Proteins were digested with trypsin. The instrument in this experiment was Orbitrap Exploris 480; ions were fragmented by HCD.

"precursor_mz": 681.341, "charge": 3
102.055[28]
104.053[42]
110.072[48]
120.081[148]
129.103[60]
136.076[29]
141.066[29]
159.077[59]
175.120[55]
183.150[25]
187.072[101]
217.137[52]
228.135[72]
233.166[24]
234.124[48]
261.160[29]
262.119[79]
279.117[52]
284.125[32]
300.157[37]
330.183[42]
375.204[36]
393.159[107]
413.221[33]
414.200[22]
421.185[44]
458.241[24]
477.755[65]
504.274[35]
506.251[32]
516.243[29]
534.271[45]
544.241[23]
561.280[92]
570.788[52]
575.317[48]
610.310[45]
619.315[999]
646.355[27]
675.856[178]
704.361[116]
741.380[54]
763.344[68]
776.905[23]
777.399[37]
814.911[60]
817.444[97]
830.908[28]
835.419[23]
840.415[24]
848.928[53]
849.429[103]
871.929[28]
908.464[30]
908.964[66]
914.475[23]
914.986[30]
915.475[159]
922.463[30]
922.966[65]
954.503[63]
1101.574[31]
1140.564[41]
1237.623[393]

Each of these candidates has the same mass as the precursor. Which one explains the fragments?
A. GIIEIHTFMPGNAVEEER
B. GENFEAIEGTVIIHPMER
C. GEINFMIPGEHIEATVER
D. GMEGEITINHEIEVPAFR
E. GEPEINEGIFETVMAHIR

Choice C, GEINFMIPGEHIEATVER. Matching b and y ions: 1 for A, 2 for B, 17 for C, 1 for D and 3 for E.

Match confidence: firm, 99%
What each peak is: y11^2 at 619.315, y11 at 1237.623, y12^2 at 675.856, Imm-F at 120.081, y6 at 704.361, int(NFM) at 393.159, b2 at 187.072, y7 at 817.444, int(NF) at 262.119, int(IN) at 228.135, y8^2 at 477.755, y8 at 954.503, y14^2 at 814.911, a2 at 159.077, y1 at 175.120, y13^2 at 741.380, int(FM) at 279.117, y10^2 at 570.788, y5 at 575.317, int(NF-CO) at 234.124, Imm-H at 110.072, y11-H2O^2 at 610.310, int(PGEHI) at 534.271, int(PGEH) at 421.185, Imm-M at 104.053, y10 at 1140.564, b3 at 300.157, int(INF) at 375.204, int(PGE) at 284.125, y15^2 at 871.929, Imm-E at 102.055, b5-NH3 at 544.241, b4 at 414.200